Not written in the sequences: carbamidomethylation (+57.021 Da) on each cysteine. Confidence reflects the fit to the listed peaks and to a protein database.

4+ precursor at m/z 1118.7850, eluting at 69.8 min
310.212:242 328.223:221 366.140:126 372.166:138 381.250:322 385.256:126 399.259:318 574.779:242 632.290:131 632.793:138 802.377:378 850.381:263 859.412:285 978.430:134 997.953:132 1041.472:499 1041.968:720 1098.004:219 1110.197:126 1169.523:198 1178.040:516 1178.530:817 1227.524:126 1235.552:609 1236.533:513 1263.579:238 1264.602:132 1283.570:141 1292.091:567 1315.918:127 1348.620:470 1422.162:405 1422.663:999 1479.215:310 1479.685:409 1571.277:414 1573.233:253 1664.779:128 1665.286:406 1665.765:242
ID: LLTALNECTEWGQIFILDCLSNYNPKDDREAQSICER
Probability: 90%
Modifications: only the fixed ones | Chemical formula: C191H299N53O65S3 | Theoretical neutral mass: 4471.0883 Da | Intensity explained: 66% | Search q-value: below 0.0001 | Source protein: AP-2 complex subunit beta (Ap2b1, Q9DBG3) | Location: 207-243 | Neutral mass: 4471.111 Da | Order not shown by the fragments: L1-T3, L5-I14, N22-Y23, P25-D27, R29-R37
Interpreted peaks:
310.212	b3-H2O
328.223	b3
372.166	int(WGQ)
381.250	b4-H2O
399.259	b4
574.779	y9++
632.290	y10++
632.793	y10++ 13C
802.377	y13++
850.381	y14-H2O++
859.412	y14++
997.953	y16++
1041.472	y17++
1041.968	y17++ 13C
1098.004	y18++
1169.523	y19-NH3++
1178.040	y19++
1235.552	y20++
1263.579	y10
1283.570	y21-NH3++
1292.091	y21++
1348.620	y22++
1422.162	y23++
1422.663	y23++ 13C

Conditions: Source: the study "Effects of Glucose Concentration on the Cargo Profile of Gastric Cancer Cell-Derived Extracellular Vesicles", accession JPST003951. Derived from Mus musculus. Enzyme used for proteolysis: trypsin. Measurements were performed with Q Exactive as the instrument.